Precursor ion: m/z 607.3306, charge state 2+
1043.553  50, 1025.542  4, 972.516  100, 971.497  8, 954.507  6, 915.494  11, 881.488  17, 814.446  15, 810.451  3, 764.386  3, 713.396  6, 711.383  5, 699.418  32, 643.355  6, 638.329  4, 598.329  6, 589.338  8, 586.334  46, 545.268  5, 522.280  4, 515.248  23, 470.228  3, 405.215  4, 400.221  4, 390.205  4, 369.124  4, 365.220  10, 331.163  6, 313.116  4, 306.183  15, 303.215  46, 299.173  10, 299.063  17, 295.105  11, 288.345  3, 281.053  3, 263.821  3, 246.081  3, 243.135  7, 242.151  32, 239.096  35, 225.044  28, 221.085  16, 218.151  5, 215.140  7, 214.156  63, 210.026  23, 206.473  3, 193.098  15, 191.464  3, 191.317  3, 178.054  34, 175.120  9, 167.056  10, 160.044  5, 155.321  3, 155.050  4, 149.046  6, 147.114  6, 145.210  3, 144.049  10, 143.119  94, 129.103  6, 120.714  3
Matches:
1. (cam)-IAGTDIPADKR, probability 0.80
Neutral mass: 1212.647 Da
Fragment assignments:
175.12 y1 +R
303.22 y2 +K
586.33 y5 +PAD
699.42 y6 +I
814.45 y7 +D
915.49 y8 +T
972.52 y9 +G
1043.55 y10 +A
522.28 y10^2
242.15 b2 +(cam)-IA
299.17 b3 +G
400.22 b4 +T
515.25 b5 +D
954.51 y9-H2O
1025.54 y10-H2O
143.12 a1
214.16 a2
598.33 parent-H2O^2

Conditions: Sample: Candidatus Kuenenia stuttgartensis. Sample conditions: run type: fraction series; strain: CSTR1; material: cell extract; extract: size exclusion fraction F3 (0.5 mL); fraction: F3. The protease used was trypsin. Acquisition details: instrument Orbitrap Fusion, fragmentation HCD.